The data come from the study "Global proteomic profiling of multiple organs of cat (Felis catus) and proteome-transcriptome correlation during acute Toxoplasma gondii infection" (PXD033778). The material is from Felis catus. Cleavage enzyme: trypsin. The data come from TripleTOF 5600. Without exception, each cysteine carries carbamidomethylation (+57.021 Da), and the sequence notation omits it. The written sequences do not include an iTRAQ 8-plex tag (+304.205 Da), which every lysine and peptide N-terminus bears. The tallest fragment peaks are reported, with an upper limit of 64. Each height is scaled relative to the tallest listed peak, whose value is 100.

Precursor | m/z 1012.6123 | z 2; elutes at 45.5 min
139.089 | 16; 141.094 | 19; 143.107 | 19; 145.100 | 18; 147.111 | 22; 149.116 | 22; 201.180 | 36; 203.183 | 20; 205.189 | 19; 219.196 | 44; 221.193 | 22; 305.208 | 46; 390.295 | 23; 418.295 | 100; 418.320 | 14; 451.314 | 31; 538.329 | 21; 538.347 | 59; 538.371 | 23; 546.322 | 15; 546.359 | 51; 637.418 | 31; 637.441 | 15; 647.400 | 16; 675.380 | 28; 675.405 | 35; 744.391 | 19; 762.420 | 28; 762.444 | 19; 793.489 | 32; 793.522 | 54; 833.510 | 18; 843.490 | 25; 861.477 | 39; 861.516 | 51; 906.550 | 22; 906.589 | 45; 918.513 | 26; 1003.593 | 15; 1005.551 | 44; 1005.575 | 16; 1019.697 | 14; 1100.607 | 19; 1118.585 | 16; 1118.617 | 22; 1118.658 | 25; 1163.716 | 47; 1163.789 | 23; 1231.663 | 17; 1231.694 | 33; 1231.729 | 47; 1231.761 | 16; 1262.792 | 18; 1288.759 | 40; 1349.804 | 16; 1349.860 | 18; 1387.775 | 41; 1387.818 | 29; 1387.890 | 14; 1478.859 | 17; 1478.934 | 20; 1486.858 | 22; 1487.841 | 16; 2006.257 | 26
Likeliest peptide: IQESVGSIIGVVSK, confident, 99%
PTMs: only the fixed ones | Theoretical neutral mass: 2023.2139 Da | Share of listed intensity explained: 48% | Protein's organism: Felis catus | Neutral mass: 2023.210 Da
Peak annotations: 390.295 is a1 | 418.295 is b1 | 451.314 is y1 | 538.347 is y2 | 546.359 is b2 | 637.418 is y3 | 647.400 is a3 | 675.405 is b3 | 762.420 is b4 | 793.522 is y5 | 843.490 is b5-18 | 906.589 is y6 | 918.513 is b6 | 1003.593 is p-18(2+) | 1005.551 is b7 | 1100.607 is b8-18 | 1118.617 is b8 | 1163.716 is y9 | 1231.729 is b9 | 1262.792 is y10 | 1288.759 is b10 | 1349.804 is y11 | 1387.818 is b11 | 1478.859 is y12 | 1486.858 is b12